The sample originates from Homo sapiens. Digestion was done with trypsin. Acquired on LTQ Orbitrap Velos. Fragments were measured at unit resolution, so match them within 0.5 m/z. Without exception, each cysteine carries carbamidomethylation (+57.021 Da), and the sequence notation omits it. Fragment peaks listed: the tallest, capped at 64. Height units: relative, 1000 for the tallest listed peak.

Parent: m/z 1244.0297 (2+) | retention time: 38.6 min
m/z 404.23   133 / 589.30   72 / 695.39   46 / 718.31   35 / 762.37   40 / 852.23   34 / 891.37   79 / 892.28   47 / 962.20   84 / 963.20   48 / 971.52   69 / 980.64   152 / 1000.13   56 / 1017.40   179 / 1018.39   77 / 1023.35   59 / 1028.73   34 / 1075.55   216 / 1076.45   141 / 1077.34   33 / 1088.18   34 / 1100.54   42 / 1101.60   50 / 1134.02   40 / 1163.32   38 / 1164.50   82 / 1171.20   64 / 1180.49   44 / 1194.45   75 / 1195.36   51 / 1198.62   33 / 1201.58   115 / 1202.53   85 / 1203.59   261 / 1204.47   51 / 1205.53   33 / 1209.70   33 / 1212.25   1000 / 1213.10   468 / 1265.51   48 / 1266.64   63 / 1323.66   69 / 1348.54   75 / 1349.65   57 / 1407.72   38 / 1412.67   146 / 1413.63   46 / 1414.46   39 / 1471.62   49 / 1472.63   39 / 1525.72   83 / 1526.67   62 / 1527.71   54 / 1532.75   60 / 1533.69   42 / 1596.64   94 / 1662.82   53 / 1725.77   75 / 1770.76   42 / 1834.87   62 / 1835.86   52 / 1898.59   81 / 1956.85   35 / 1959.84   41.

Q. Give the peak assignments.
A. 404.23 (y3 +PCK) | 589.30 (y5 +GQ) | 718.31 (y6 +E) | 1017.40 (y10) | 1164.50 (y11 +M[Oxidation]) | 1265.51 (y12 +T) | 1412.67 (y13 +F) | 1525.72 (y14 +L) | 1596.64 (y15 +A) | 1725.77 (y16 +E) | 1959.84 (y18 +PH) | 980.64 (y18^2) | 1134.02 (y20^2 +FC) | 762.37 (b6) | 891.37 (b7 +E) | 962.20 (b8 +A) | 1075.55 (b9 +L) | 1323.66 (b11 +FT) | 1898.59 (b17) | 1194.45 (a10) | 892.28 (b7+i) | 963.20 (b8+i) | 1018.39 (y10+i) | 1076.45 (b9+i) | 1413.63 (y13+i) | 1526.67 (y14+i)

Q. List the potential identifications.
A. YGFCPHEALFTM[Oxidation]GGNAEGQPCK, near certain, 99%

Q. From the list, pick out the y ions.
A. y3, y5, y6, y10, y11, y12, y13, y14, y15, y16, y18 and y20.